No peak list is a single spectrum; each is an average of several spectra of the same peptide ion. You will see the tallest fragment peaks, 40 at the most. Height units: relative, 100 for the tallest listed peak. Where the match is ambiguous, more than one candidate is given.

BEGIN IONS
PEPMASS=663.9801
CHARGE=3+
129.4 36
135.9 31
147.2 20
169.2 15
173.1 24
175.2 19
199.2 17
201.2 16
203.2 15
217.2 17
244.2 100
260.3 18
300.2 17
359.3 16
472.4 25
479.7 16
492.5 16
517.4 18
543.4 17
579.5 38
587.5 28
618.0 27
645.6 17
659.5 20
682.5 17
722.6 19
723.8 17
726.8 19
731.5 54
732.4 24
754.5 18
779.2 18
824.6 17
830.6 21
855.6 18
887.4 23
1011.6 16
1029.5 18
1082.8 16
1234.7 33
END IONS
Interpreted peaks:
- 147.2: y1 +K
- 244.2: y2 +P
- 359.3: y3 +D
- 543.4: y5 +LA
- 731.5: y7 +GM
- 830.6: y8 +V
- 173.1: b3²⁺ +TEN
- 887.4: b8
- 479.7: b9²⁺ +A
- 1029.5: b10 +A
- 472.4: y9-H2O²⁺
- 203.2: a2
- 732.4: y7 iso1
Call: TENQDAIDAAMVGMLADPK (near certain, 99%)

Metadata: Source species: Zea mays. Precursor fragmentation: HCD. Low-resolution MS/MS; allow 0.5 m/z on fragment masses.